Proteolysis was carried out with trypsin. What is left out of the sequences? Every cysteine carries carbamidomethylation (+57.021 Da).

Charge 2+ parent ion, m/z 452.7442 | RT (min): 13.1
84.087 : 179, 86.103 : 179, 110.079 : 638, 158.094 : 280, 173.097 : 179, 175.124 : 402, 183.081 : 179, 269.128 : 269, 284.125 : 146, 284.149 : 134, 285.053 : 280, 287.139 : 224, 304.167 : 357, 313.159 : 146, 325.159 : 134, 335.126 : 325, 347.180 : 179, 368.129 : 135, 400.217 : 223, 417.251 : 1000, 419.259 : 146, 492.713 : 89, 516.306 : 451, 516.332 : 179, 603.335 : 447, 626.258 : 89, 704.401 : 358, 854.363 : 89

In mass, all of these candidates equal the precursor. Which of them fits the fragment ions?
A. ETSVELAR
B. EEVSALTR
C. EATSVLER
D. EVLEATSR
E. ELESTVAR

C; EATSVLER. b and y ion matches: 0 for A, 0 for B, 5 for C, 0 for D and 0 for E.

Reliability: 0.99
Assigned peaks: [(158.094, "y1-NH3"), (173.097, "a2"), (175.124, "y1"), (183.081, "b2-H2O"), (284.125, "b3-H2O"), (287.139, "y2-NH3"), (304.167, "y2"), (400.217, "y3-NH3"), (417.251, "y3"), (516.306, "y4"), (603.335, "y5"), (704.401, "y6")]